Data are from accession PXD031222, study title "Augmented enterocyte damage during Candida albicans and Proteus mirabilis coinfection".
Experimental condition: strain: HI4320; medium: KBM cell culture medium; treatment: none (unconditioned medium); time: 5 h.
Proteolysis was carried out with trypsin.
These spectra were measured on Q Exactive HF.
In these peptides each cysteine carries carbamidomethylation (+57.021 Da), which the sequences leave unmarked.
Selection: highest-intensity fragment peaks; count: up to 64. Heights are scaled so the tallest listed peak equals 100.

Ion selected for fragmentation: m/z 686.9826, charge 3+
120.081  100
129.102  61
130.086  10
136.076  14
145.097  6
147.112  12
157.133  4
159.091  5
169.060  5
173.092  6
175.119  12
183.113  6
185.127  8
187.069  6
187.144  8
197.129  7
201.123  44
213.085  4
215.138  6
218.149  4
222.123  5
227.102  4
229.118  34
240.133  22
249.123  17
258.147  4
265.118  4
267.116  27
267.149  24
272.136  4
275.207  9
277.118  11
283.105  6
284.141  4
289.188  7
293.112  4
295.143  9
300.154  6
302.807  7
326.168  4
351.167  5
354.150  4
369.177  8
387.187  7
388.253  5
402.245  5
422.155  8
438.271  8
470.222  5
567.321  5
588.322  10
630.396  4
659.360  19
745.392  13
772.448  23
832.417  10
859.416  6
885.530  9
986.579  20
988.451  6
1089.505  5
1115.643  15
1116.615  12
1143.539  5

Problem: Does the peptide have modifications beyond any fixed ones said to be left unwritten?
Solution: The answer is no.

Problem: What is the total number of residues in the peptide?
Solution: Length: 16 residues.

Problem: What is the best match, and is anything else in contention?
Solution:
* VEFFEGNFTEYEEYKK [0.99]

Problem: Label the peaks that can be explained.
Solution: 147.112 y1 +K; 275.207 y2 +K; 438.271 y3 +Y; 859.416 y6 +YEE; 988.451 y7 +E; 1089.505 y8 +T; 229.118 b2 +VE; 129.102 y1-H2O; 130.086 y1-NH3; 201.123 a2; 422.155 internal EYE; 120.081 imm. F; 136.076 imm. Y

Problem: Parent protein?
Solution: Energy-dependent translational throttle protein EttA (ettA, B4EY48, Proteus mirabilis), residues 520 to 535.

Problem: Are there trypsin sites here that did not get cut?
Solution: The peptide has 1, after K15.

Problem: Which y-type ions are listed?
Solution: y1, y2, y3, y6, y7 and y8.

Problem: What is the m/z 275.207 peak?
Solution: It is y2 at m/z 275.207: the last 2 residues (KK), charge 1+.